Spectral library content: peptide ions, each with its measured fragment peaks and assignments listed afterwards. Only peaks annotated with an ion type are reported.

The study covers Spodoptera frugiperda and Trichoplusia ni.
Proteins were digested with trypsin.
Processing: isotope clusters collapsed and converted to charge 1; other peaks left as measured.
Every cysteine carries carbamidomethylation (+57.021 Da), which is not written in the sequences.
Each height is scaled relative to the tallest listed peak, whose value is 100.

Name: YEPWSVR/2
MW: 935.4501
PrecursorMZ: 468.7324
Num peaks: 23
136.0758 69 immonium Y
158.0923 2 y1-NH3
159.0922 4 immonium W
159.1128 11 int. SV-CO
175.1190 14 y1
187.1076 3 int. SV
256.1445 12 int. PW-CO
265.1183 42 a2
265.6401 1 y4-NH3(2+)
274.1869 2 y2
284.1394 10 int. PW
293.1132 8 b2
344.1923 2 y3-NH3
353.1608 2 int. PWS-H2O
361.2193 26 y3
371.1723 5 int. PWS
530.2719 3 y4-NH3
547.2989 36 y4
626.3402 3 y5-H2O
627.3286 5 y5-NH3
644.3513 100 y5
755.3816 3 y6-H2O
773.3914 2 y6
How sure: high, 99%

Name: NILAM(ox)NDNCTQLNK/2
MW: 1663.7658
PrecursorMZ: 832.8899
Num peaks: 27
129.1024 21 y1-H2O
130.0864 6 y1-NH3
147.1129 13 y1
200.1395 100 a2
219.0800 5 int. AM(ox)
228.1344 65 b2
244.1290 7 y2-NH3
261.1559 31 y2
262.0856 5 int. M(ox)N
323.2079 7 b3-H2O
324.1896 8 b3-NH3
341.2185 47 b3
374.2402 16 y3
412.2567 6 b4
485.2723 6 y4-NH3
502.2990 8 y4
603.3464 12 y5
763.3763 8 y6
877.4193 15 y7
992.4481 10 y8
1089.4668 5 y9-NH3
1106.4883 18 y9
1189.5254 10 y10-CH4SO
1253.5264 9 y10
1260.5649 24 y11-CH4SO
1324.5599 11 y11
1373.6464 6 y12-CH4SO
How sure: high, 99%

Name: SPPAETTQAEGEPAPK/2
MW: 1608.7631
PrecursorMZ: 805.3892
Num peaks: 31
129.1023 7 y1-H2O
141.1022 7 int. PA-CO
147.1127 6 y1
157.0972 100 a2
169.0971 11 int. PA
185.0921 44 b2
226.1549 10 y2-H2O
244.1655 51 y2
264.1342 8 b3-H2O
266.1497 5 int. PPA
282.1451 12 b3
298.1393 9 int. PAE
315.2021 3 y3
353.1819 9 b4
395.1936 9 int. PPAE
399.1881 3 int. PAET
412.2554 45 y4
464.2139 5 b5-H2O
482.2246 10 b5
598.3207 13 y6
727.3615 8 y7
798.3986 13 y8
909.4318 4 y9-NH3
926.4546 6 y9
1027.5048 12 y10
1128.5522 17 y11
1257.5955 11 y12
1328.6334 11 y13
1407.6709 7 y14-H2O
1425.6840 53 y14
1522.7366 30 y15
How sure: high, 99%

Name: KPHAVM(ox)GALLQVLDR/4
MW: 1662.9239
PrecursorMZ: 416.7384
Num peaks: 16
110.0715 23 immonium H
158.0924 11 y1-NH3
175.1189 81 y1
273.1198 17 y2-NH3
290.1448 23 y2
403.2299 61 y3
502.2982 56 y4
612.3477 11 y5-H2O
613.3303 31 y5-NH3
630.3569 12 y5
737.3748 32 b7
744.4149 31 b8-CH4SO
780.4170 23 a8
808.4124 100 b8
857.4977 16 b9-CH4SO
921.4958 44 b9
How sure: high, 99%